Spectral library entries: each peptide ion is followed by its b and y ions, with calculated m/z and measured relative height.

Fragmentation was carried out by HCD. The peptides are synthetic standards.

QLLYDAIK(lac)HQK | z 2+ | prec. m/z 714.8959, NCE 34
147.113 : 29 "y1"
242.150 : 70 "b2"
275.171 : 17 "y2"
355.234 : 39 "b3"
398.737 : 6 "y6++"
412.230 : 71 "y3"
518.297 : 6 "b4"
537.783 : 16 "y8++"
594.325 : 8 "y9++"
612.346 : 58 "y4"
725.430 : 25 "y5"
796.468 : 50 "y6"
817.445 : 6 "b7"
911.495 : 81 "y7"
1074.558 : 100 "y8"
1187.642 : 68 "y9"

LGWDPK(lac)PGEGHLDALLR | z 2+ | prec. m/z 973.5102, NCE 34
171.113 : 3 "b2"
175.119 : 8 "y1"
288.203 : 4 "y2"
357.192 : 1 "b3"
401.287 : 1 "y3"
472.219 : 10 "b4"
472.324 : 15 "y4"
540.793 : 1 "y10++"
569.272 : 3 "b5"
587.351 : 2 "y5"
589.320 : 15 "y11++"
689.378 : 5 "y12++"
700.435 : 3 "y6"
737.904 : 12 "y13++"
769.388 : 6 "b6"
837.494 : 3 "y7"
894.516 : 13 "y8"
1023.558 : 2 "y9"
1052.505 : 1 "b9"
1080.580 : 6 "y10"
1177.632 : 100 "y11"
1246.585 : 1 "b11"
1377.749 : 4 "y12"
1474.801 : 21 "y13"
1589.828 : 1 "y14"

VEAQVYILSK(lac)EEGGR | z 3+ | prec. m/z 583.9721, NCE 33
175.119 : 15 "y1"
229.118 : 26 "b2"
232.140 : 4 "y2"
289.162 : 29 "y3"
300.155 : 7 "b3"
374.185 : 7 "y6++"
417.701 : 6 "y7++"
418.204 : 36 "y4"
428.214 : 20 "b4"
474.243 : 4 "y8++"
527.282 : 18 "b5"
547.247 : 60 "y5"
690.346 : 19 "b6"
747.363 : 36 "y6"
761.399 : 2 "y13++"
803.430 : 11 "b7"
834.395 : 100 "y7"
916.514 : 2 "b8"
947.479 : 51 "y8"
1060.563 : 13 "y9"
1223.627 : 7 "y10"
1322.695 : 4 "y11"

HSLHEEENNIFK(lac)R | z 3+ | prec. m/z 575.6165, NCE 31
175.119 : 72 "y1"
225.098 : 10 "b2"
238.124 : 16 "b4++"
302.646 : 21 "b5++"
338.182 : 11 "b3"
367.167 : 40 "b6++"
375.235 : 15 "y2"
431.688 : 3 "b7++"
475.241 : 16 "b4"
488.710 : 35 "b8++"
522.303 : 100 "y3"
545.731 : 29 "b9++"
561.283 : 8 "y8++"
602.273 : 19 "b10++"
604.284 : 5 "b5"
635.388 : 25 "y4"
733.326 : 20 "b6"
749.430 : 14 "y5"
794.392 : 5 "y12++"
862.369 : 7 "b7"
863.473 : 26 "y6"
976.412 : 4 "b8"
992.516 : 10 "y7"
1090.455 : 23 "b9"
1121.559 : 7 "y8"
1250.601 : 2 "y9"

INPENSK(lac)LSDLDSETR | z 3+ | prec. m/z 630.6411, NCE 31
175.119 : 21 "y1"
228.134 : 43 "b2"
276.167 : 31 "y2"
304.138 : 2 "y5++"
325.187 : 7 "b3"
360.680 : 2 "y6++"
405.209 : 10 "y3"
492.241 : 65 "y4"
528.272 : 1 "b9++"
607.268 : 69 "y5"
655.305 : 11 "b6"
718.847 : 2 "y12++"
720.352 : 42 "y6"
831.894 : 21 "y14++"
835.379 : 37 "y7"
855.421 : 23 "b7"
858.402 : 2 "b15++"
922.411 : 100 "y8"
968.505 : 5 "b8"
1035.495 : 51 "y9"
1170.564 : 2 "b10"

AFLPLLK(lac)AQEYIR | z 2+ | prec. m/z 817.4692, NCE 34
175.119 : 14 "y1"
219.113 : 42 "b2"
288.203 : 4 "y2"
332.197 : 4 "b3"
429.250 : 3 "b4"
451.266 : 9 "y3"
490.264 : 2 "y7++"
542.334 : 3 "b5"
546.806 : 3 "y8++"
580.309 : 8 "y4"
651.874 : 20 "y10++"
708.367 : 14 "y5"
779.405 : 52 "y6"
979.521 : 53 "y7"
1092.605 : 48 "y8"
1205.689 : 20 "y9"
1302.742 : 100 "y10"
1415.826 : 5 "y11"

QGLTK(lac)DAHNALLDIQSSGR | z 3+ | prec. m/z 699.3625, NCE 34
175.119 : 17 "y1"
186.087 : 16 "b2"
232.140 : 4 "y2"
267.635 : 1 "y5++"
299.171 : 16 "b3"
319.172 : 8 "y3"
324.177 : 2 "y6++"
358.185 : 1 "b6++"
400.219 : 3 "b4"
406.204 : 39 "y4"
438.233 : 1 "y8++"
462.233 : 3 "b8++"
519.254 : 4 "b9++"
534.263 : 52 "y5"
554.773 : 6 "b10++"
611.315 : 2 "b11++"
647.347 : 69 "y6"
655.844 : 10 "y12++"
691.363 : 7 "y13++"
715.362 : 1 "b6"
725.370 : 2 "b13++"
748.876 : 5 "y14++"
762.374 : 100 "y7"
848.934 : 13 "y15++"
875.458 : 85 "y8"
889.458 : 1 "b16++"
899.458 : 19 "y16++"
923.458 : 8 "b8"
956.000 : 6 "y17++"
984.511 : 10 "y18++"
988.542 : 39 "y9"
1059.579 : 33 "y10"
1108.538 : 1 "b10"
1173.622 : 38 "y11"
1221.622 : 1 "b11"
1310.681 : 5 "y12"
1381.718 : 2 "y13"
1496.745 : 2 "y14"

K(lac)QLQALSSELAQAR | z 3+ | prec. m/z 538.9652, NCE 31
175.119 : 100 "y1"
279.672 : 2 "y5++"
329.182 : 2 "b2"
374.215 : 5 "y3"
377.727 : 1 "b6++"
387.709 : 2 "y7++"
421.243 : 9 "b7++"
442.266 : 9 "b3"
445.252 : 15 "y4"
558.336 : 25 "y5"
570.325 : 5 "b4"
641.362 : 27 "b5"
687.378 : 9 "y6"
754.446 : 1 "b6"
774.410 : 13 "y7"
841.478 : 1 "b7"
861.442 : 14 "y8"

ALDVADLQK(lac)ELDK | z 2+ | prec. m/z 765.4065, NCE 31
147.113 : 13 "y1"
185.128 : 48 "b2"
262.140 : 21 "y2"
300.155 : 100 "b3"
375.224 : 12 "y3"
399.224 : 16 "b4"
416.724 : 1 "y6++"
470.261 : 5 "b5"
504.266 : 12 "y4"
530.780 : 1 "y8++"
566.298 : 3 "y9++"
585.288 : 5 "b6"
615.832 : 1 "y10++"
698.372 : 4 "b7"
704.383 : 20 "y5"
826.430 : 2 "b8"
832.441 : 17 "y6"
945.525 : 18 "y7"
1026.547 : 2 "b9"
1060.552 : 40 "y8"
1131.589 : 61 "y9"
1155.589 : 1 "b10"
1230.658 : 14 "y10"
1268.673 : 1 "b11"
1345.685 : 22 "y11"
1383.700 : 1 "b12"